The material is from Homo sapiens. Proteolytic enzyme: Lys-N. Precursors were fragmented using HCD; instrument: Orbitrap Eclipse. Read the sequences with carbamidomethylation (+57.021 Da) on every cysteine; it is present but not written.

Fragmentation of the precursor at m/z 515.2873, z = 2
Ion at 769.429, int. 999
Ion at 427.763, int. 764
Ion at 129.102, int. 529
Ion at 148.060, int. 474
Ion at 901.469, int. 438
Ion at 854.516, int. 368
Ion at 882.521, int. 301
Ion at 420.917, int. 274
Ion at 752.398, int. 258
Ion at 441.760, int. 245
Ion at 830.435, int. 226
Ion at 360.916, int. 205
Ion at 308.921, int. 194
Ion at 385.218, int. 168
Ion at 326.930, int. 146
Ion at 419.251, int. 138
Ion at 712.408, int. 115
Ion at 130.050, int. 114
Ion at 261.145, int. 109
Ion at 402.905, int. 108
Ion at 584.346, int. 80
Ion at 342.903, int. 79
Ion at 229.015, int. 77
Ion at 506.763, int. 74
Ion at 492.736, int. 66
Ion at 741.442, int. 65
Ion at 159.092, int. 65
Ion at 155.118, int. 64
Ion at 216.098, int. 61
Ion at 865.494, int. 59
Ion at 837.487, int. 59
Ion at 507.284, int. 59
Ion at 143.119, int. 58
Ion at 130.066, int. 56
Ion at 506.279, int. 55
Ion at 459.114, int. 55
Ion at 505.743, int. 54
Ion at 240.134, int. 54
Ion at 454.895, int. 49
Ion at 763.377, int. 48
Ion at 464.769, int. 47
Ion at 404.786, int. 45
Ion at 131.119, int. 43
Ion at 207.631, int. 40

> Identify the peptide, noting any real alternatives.
KALRDAGGIE, probability 98%

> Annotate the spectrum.
130.050 (y1-H2O+), 148.060 (y1+), 261.145 (y2+), 385.218 (b8++), 441.760 (b9++), 506.279 (precursor-H2O++), 584.346 (b5+), 712.408 (b7+), 752.398 (b8-NH3+), 769.429 (b8+), 830.435 (y8+), 854.516 (a9+), 865.494 (b9-NH3+), 882.521 (b9+), 901.469 (y9+)

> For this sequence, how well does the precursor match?
Taking 515.2880 as the calculated m/z, the error equals -1.4 ppm.